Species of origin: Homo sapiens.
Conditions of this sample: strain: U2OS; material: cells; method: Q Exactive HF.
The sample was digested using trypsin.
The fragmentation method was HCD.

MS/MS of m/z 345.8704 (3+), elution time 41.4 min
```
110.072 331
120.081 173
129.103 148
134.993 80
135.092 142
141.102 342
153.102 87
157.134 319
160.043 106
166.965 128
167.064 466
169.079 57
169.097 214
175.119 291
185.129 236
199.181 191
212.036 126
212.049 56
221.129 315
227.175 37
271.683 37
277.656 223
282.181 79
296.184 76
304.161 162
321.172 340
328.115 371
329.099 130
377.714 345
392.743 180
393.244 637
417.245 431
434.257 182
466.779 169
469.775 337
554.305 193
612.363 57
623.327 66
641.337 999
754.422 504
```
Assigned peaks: y1 (175.119); y2 (304.161); y3 (417.245); y4 (554.305); y4++ (277.656); y5 (641.337); y5++ (321.172); y6 (754.422); y6++ (377.714); y7++ (434.257); y8++ (469.775); b2 (169.097); b3 (282.181); y5-H2O (623.327); a2 (141.102); internal AL-CO (157.134); internal AL (185.129); internal LI-CO (199.181); internal LI (227.175); imm. H (110.072)
Rank 1: PALISHLER
P(correct): 0.99
PTMs: none
Calculated mass: 1034.5873 Da
Explained intensity: 62%
Taxon: Homo sapiens
Measured neutral mass: 1034.589 Da
Order not shown by the fragments: none